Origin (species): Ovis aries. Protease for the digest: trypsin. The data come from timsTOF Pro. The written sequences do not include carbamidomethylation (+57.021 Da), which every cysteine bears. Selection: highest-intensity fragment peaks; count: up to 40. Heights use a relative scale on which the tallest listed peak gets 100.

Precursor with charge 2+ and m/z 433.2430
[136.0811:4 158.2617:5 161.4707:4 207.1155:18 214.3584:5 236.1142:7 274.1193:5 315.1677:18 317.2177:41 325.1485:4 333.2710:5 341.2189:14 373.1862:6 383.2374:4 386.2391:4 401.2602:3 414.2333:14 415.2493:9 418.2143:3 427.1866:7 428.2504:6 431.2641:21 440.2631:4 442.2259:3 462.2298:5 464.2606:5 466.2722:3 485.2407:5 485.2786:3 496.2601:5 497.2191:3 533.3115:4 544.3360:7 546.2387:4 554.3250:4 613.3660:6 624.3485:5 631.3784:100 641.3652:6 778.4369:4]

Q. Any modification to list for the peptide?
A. No, none to report.

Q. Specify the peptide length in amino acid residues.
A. 8 residues.

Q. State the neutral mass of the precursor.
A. 864.471 Da, where the mass equals 2 times (m/z − 1.00728).

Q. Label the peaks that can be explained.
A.
mz,ion
317.2177,y3
431.2641,y4
544.3360,y5
631.3784,y6
778.4369,y7
414.2333,y4-NH3
613.3660,y6-H2O
207.1155,a2
315.1677,int SLN
341.2189,int LNL
428.2504,int SLNL

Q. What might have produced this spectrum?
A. SFSLNLGK, 0.99